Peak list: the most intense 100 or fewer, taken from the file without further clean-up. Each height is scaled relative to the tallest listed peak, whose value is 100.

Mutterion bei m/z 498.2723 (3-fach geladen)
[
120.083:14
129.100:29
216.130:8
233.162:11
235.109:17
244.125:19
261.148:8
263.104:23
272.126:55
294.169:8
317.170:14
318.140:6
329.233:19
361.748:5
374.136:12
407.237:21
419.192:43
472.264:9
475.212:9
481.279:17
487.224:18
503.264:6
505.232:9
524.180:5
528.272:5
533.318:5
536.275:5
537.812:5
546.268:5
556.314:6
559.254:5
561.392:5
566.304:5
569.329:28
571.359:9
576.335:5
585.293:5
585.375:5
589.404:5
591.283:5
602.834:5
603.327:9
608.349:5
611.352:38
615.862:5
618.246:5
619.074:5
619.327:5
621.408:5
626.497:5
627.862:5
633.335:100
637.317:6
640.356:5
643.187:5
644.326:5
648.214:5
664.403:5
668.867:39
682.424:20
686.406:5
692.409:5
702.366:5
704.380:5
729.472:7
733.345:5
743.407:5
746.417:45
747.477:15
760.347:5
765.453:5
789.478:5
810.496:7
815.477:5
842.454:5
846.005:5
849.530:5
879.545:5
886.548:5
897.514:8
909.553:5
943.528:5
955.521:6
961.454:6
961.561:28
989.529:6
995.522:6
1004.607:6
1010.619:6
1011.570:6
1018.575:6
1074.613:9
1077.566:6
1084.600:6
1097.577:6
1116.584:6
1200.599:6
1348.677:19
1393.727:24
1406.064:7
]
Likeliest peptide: (cam)-VDFLSKLPEM(ox)LK
Confidence: medium, 70%
Alternatives: other (very low, 30%)
Measured neutral mass: 1491.795 Da
Fragment ions: F immonium (120.083); a1 (129.100); int. DF-CO (235.109); a2 (244.125); int. DF (263.104); b2 (272.126); y5²⁺ (317.170); y3 (407.237); b3 (419.192); y8-H2O²⁺ (472.264); y8²⁺ (481.279); int. LPEM(ox) (487.224); y4 (536.275); y9²⁺ (537.812); y5-CH4SO (569.329); y10-NH3²⁺ (602.834); y10²⁺ (611.352); y5 (633.335); y11²⁺ (668.867); y6 (746.417); y8-H2O (943.528); y8 (961.561); y9 (1074.613)

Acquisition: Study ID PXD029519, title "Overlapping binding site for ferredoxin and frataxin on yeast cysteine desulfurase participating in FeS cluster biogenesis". The study's record names Escherichia coli and Saccharomyces cerevisiae. Sample details: extract: in-gel trypsin digest. The proteins underwent trypsin digestion. Acquisition was done on TripleTOF 5600.